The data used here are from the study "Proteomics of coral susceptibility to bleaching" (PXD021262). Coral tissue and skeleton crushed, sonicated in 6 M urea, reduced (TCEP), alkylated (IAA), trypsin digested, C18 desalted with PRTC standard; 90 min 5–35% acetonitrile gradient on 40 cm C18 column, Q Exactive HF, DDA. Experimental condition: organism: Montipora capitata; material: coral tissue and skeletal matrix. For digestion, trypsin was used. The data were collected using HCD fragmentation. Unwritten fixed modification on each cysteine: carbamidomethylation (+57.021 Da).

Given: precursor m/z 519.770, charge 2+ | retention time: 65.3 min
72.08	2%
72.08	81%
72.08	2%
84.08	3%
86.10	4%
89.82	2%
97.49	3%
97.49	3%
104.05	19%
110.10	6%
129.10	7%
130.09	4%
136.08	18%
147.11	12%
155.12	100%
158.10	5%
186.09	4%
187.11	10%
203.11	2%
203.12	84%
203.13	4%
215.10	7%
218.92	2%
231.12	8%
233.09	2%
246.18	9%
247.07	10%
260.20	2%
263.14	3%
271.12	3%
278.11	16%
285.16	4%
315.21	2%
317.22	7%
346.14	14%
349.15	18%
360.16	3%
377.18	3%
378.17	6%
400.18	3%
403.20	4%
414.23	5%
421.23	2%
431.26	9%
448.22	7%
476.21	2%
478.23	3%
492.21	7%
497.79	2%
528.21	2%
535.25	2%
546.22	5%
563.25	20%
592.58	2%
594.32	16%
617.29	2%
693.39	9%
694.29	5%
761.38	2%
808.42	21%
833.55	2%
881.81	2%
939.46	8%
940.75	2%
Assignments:
| m/z | ion |
|---|---|
| 203.12 | a2 |
| 72.08 | immonium V |
| 808.42 | y7 |
| 104.05 | immonium M |
| 136.08 | immonium Y |
| 349.15 | YNA internal |
| 278.11 | YN internal |
| 594.32 | y5 |
| 346.14 | b3 |
| 147.11 | y1 |
| 187.11 | DV-CO internal |
| 247.07 | MD internal |
| 246.18 | y2 |
| 693.39 | y6 |
| 431.26 | y4 |
| 231.12 | b2 |
| 939.46 | y8 |
| 129.10 | y1-H2O |
| 492.21 | DVYN internal |
| 215.10 | DV internal |
| 448.22 | VYNA internal |
| 317.22 | y3 |
| 378.17 | DVY internal |
| 414.23 | y4-NH3 |
| 285.16 | NAV internal |
| 130.09 | y1-NH3 |
| 186.09 | NA internal |
| 377.18 | VYN internal |
| 84.08 | immonium K-NH3 |
| 263.14 | VY internal |
ID: VMDVYNAVK (confidence 99%)
Monoisotopic mass: 1037.5216 Da; Intensity explained: 68%; Cleavages seen: 8 of 8; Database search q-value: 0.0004; Measured neutral mass: 1037.525 Da